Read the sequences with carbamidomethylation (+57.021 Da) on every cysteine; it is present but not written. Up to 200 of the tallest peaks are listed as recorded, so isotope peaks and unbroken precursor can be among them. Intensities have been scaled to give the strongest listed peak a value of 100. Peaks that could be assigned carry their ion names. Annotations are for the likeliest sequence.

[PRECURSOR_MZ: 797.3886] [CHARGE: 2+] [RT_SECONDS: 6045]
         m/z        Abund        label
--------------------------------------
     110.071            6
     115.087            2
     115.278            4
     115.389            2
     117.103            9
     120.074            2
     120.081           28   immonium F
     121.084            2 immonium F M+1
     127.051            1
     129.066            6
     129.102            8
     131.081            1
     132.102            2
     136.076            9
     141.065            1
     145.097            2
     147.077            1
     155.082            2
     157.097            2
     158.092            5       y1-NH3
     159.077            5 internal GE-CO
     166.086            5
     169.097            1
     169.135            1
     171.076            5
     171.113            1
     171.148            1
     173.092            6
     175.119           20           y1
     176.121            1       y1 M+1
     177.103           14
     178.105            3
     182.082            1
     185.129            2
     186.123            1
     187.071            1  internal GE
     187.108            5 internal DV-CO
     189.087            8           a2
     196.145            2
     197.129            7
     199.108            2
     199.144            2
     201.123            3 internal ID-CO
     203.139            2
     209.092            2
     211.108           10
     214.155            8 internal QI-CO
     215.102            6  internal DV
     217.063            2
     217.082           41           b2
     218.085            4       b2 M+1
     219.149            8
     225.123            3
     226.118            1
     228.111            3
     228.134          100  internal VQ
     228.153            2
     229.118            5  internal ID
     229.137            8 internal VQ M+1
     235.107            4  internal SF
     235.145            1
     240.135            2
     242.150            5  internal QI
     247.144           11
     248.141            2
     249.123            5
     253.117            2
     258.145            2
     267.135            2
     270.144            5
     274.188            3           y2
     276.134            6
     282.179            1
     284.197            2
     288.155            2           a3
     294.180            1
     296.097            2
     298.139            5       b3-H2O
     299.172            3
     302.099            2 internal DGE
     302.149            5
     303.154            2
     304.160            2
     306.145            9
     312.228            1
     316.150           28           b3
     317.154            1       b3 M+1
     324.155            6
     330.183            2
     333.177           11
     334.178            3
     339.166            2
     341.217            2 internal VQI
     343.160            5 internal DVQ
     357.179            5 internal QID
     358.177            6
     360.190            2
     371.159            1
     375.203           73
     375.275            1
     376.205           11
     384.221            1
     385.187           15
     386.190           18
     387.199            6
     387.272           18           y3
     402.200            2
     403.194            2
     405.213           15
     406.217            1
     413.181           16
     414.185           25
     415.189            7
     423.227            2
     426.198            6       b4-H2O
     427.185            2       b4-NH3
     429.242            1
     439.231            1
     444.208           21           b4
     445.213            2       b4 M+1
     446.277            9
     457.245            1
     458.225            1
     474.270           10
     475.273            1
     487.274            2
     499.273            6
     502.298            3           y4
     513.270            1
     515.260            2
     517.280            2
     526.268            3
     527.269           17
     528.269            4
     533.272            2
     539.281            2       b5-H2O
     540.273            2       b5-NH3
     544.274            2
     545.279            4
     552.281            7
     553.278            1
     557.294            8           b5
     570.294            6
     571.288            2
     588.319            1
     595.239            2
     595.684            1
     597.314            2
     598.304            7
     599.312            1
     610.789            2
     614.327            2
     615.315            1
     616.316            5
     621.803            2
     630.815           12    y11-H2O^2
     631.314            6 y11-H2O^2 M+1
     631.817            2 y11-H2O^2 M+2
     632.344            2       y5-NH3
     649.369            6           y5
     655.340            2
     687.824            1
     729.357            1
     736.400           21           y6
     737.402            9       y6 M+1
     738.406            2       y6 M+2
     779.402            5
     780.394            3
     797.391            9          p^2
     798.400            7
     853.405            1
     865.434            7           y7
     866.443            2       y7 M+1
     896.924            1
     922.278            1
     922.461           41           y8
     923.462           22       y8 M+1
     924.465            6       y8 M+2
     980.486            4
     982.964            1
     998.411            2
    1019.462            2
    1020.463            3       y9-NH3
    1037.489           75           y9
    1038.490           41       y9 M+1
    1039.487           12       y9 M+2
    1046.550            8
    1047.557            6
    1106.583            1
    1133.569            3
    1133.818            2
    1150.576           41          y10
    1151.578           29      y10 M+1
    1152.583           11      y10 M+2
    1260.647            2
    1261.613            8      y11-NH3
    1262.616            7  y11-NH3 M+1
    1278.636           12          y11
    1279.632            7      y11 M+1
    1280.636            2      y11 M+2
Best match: TDVQIDGESFDLVR (very strong, 99%)
Modified residues: none; Molecular formula: C68H108N18O26; Monoisotopic mass: 1592.7682 Da; Error: -3.5 ppm; Backbone bonds with an ion: 12 of 13; Protein: Uncharacterized protein (NEMVEDRAFT_v1g243062, A7S5T7); Observed mass: 1592.763 Da

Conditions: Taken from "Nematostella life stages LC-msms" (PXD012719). This one is from Nematostella vectensis. Digestion protease: trypsin. Spectra were acquired by HCD fragmentation; the instrument was Q Exactive.